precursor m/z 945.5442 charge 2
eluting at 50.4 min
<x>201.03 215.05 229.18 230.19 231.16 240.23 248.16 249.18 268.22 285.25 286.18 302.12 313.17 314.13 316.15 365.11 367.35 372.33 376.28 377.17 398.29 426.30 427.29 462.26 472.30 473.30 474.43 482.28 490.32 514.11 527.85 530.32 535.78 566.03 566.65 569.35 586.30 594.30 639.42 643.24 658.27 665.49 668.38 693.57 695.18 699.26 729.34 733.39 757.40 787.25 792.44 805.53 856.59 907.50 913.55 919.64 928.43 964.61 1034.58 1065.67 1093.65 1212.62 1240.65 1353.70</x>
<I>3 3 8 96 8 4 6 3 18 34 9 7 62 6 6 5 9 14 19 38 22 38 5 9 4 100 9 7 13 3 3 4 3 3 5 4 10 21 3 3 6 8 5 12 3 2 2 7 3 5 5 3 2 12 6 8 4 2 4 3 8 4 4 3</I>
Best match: (tmt)-M(ox)IPAVVDGEFLPK(tmt)
Confidence: very high
Runners-up: nothing close
Calculated monoisotopic mass: 1889.0738 Da
Precursor error: +0.0 ppm
Intensity explained: 31%
Bond coverage: 10 of 12
Organism: Mus musculus
Neutral mass: 1889.074 Da
Order not shown by the fragments: P3-A4, G8-E9
Peaks accounted for: 376.28 (y1) | 377.17 (b1) | 462.26 (a2) | 472.30 (b2-H2O) | 473.30 (y2) | 474.43 (y2 13C) | 490.32 (b2) | 586.30 (y3) | 658.27 (b4) | 729.34 (a5) | 733.39 (y4) | 757.40 (b5) | 856.59 (b6) | 919.64 (y6) | 1034.58 (y7)

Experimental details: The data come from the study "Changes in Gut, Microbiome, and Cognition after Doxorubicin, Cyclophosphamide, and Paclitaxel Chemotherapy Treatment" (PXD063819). The biological material was derived from Mus musculus. Protease: trypsin. The instrument in this experiment was Orbitrap Eclipse. Low-resolution MS/MS; allow 0.5 m/z on fragment masses.